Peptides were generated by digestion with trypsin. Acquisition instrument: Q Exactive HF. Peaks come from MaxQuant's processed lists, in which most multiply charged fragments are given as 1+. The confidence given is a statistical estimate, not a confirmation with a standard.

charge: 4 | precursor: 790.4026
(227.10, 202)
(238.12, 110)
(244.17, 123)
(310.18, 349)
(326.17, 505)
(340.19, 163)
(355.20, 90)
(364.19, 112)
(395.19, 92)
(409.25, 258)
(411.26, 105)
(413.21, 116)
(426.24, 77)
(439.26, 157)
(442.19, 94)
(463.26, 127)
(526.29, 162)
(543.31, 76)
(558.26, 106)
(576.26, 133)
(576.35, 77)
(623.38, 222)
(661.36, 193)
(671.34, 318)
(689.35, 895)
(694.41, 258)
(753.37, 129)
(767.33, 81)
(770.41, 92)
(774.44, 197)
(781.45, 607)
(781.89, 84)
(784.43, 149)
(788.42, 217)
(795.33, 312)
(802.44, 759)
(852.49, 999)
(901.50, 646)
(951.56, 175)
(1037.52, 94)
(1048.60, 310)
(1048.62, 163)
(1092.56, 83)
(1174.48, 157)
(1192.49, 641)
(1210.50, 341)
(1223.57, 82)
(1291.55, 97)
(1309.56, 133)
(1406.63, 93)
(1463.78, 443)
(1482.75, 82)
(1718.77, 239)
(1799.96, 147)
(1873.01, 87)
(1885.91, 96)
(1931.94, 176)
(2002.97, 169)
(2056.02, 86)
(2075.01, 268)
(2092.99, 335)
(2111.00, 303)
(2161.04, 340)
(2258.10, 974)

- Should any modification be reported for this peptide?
  No, none.

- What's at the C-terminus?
  It is lysine (K).

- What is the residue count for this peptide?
  Residues: 31.

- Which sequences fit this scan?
  1. LPEVSYIVPSAADSEHPGSSSPVASATIVYK 99%

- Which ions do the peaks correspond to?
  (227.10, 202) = int. PE
(238.12, 110) = unassigned
(244.17, 123) = unassigned
(310.18, 349) = y2
(326.17, 505) = int. PEV
(340.19, 163) = b3
(355.20, 90) = int. VPSA
(364.19, 112) = int. SYI
(395.19, 92) = unassigned
(409.25, 258) = y3
(411.26, 105) = a4
(413.21, 116) = int. PEVS
(426.24, 77) = int. PVASA
(439.26, 157) = b4
(442.19, 94) = int. PSAAD
(463.26, 127) = int. VSYI
(526.29, 162) = b5
(543.31, 76) = unassigned
(558.26, 106) = unassigned
(576.26, 133) = unassigned
(576.35, 77) = unassigned
(623.38, 222) = y5
(661.36, 193) = a6
(671.34, 318) = b6-18
(689.35, 895) = b6
(694.41, 258) = y6
(753.37, 129) = y23(3+)
(767.33, 81) = unassigned
(770.41, 92) = unassigned
(774.44, 197) = a7
(781.45, 607) = y7
(781.89, 84) = unassigned
(784.43, 149) = b7-18
(788.42, 217) = unassigned
(795.33, 312) = unassigned
(802.44, 759) = b7
(852.49, 999) = y8
(901.50, 646) = b8
(951.56, 175) = y9
(1037.52, 94) = unassigned
(1048.60, 310) = y10
(1048.62, 163) = unassigned
(1092.56, 83) = unassigned
(1174.48, 157) = unassigned
(1192.49, 641) = unassigned
(1210.50, 341) = unassigned
(1223.57, 82) = unassigned
(1291.55, 97) = unassigned
(1309.56, 133) = unassigned
(1406.63, 93) = unassigned
(1463.78, 443) = y15
(1482.75, 82) = unassigned
(1718.77, 239) = unassigned
(1799.96, 147) = unassigned
(1873.01, 87) = unassigned
(1885.91, 96) = unassigned
(1931.94, 176) = y19
(2002.97, 169) = y20
(2056.02, 86) = y21-18
(2075.01, 268) = unassigned
(2092.99, 335) = b21-18
(2111.00, 303) = b21
(2161.04, 340) = y22
(2258.10, 974) = y23

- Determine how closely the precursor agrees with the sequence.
  theoretical_mz=790.4028; error=-0.2 ppm.